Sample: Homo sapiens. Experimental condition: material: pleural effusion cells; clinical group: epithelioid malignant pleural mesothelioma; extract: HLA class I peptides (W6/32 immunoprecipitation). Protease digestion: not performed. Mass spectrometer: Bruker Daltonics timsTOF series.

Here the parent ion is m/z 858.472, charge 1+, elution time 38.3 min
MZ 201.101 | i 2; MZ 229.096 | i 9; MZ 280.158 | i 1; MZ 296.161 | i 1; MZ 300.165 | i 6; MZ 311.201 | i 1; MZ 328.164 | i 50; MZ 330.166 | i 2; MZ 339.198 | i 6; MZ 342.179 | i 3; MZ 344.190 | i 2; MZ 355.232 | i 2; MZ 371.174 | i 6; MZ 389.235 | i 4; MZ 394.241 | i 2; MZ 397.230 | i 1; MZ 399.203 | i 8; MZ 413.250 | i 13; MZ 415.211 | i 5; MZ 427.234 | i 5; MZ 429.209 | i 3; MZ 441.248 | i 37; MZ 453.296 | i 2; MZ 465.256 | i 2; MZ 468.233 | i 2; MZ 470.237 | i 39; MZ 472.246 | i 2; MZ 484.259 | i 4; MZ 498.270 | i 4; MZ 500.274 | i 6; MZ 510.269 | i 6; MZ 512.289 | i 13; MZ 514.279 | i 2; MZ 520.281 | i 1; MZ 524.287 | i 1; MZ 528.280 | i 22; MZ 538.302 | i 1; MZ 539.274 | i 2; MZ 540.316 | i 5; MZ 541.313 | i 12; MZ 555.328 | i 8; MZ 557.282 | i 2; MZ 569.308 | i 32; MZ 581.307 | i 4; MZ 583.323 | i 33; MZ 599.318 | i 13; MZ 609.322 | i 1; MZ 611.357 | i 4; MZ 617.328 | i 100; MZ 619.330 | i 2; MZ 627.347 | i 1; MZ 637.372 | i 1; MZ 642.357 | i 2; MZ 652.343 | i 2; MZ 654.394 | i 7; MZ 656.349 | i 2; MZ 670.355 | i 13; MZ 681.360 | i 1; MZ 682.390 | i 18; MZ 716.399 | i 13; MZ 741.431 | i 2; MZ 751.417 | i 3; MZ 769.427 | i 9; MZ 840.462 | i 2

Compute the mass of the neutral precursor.
With 1.00728 as the proton mass, (m/z − 1.00728) × 1 = 857.465 Da.

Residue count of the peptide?
Peptide length = 9 residues.

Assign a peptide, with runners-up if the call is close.
AAVPMVLSA
Probability correct: 0.95
Close rivals: none in contention

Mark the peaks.
389.235 -> y4 | 520.281 -> y5 | 617.328 -> y6 | 716.399 -> y7 | 339.198 -> b4 | 470.237 -> b5 | 569.308 -> b6 | 682.390 -> b7 | 769.427 -> b8 | 599.318 -> y6-H2O | 751.417 -> b8-H2O | 311.201 -> a4 | 541.313 -> a6 | 654.394 -> a7 | 741.431 -> a8 | 840.462 -> precursor-H2O | 201.101 -> int(PM-CO) | 229.096 -> int(PM) | 328.164 -> int(VPM) | 399.203 -> int(AVPM) | 427.234 -> int(VPMV) | 441.248 -> int(PMVL) | 528.280 -> int(PMVLS)

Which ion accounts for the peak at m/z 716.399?
m/z 716.399 is y7: the last 7 residues (VPMVLSA), charge 1+.